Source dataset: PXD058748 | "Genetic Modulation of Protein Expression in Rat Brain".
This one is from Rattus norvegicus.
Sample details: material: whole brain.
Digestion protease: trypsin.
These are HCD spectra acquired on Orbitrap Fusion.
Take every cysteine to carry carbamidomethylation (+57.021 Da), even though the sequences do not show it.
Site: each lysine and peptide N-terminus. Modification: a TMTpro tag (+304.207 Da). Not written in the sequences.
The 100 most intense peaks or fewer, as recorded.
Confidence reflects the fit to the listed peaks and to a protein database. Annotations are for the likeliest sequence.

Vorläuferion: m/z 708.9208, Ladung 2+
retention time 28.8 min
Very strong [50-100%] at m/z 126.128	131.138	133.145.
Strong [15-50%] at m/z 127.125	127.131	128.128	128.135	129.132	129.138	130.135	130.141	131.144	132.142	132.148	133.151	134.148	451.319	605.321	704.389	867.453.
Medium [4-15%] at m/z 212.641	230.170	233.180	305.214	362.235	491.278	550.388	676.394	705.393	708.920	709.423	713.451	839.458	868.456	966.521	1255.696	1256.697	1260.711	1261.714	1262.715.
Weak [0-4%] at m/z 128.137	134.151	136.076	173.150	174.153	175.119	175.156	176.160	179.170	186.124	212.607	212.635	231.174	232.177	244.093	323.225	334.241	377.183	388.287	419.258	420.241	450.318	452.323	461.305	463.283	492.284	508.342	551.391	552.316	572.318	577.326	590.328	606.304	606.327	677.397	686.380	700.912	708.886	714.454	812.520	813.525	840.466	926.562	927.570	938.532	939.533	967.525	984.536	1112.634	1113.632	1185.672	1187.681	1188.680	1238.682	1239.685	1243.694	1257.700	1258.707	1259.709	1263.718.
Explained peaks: 133.145 tag reporter, 126.128 tag reporter, 131.138 tag reporter, 129.132 tag reporter, 127.131 tag reporter, 130.141 tag reporter, 132.148 tag reporter, 129.138 tag reporter, 128.128 tag reporter, 128.135 tag reporter, 130.135 tag reporter, 451.319 y1, 704.389 b4, 133.151 tag reporter, 605.321 b3, 134.148 tag reporter, 127.125 tag reporter, 131.144 tag reporter, 867.453 b5, 132.142 tag reporter, 713.451 y3, 676.394 a4, 550.388 y2, 708.920 parent^2, 305.214 whole tag, 966.521 b6, 491.278 b2, 868.456 b5 M+1, 362.235 b1, 839.458 a5, 709.423 parent^2 M+1, 705.393 b4 M+1, 714.454 y3 M+1, 452.323 y1 M+1, 967.525 b6 M+1, 812.520 y4, 463.283 a2, 577.326 a3, 606.327 b3 M+1, 677.397 a4 M+1, 926.562 y5, 136.076 imm. Y, 551.391 y2 M+1, 938.532 a6, 492.284 b2 M+1, 840.466 a5 M+1, 377.183 int(NVY), 334.241 a1, 134.151 tag reporter, 686.380 b4-H2O, 244.093 int(EN), 927.570 y5 M+1, 939.533 a6 M+1, 813.525 y4 M+1, 128.137 tag reporter
Call: GENVYVK
Estimated probability: 95%
PTMs: only the fixed ones | Explained intensity: 90% | Protein: Erythrocyte membrane protein band 4.1-like 3 (Epb41l3, A0A8I6AUN0) | Position in protein: 544-550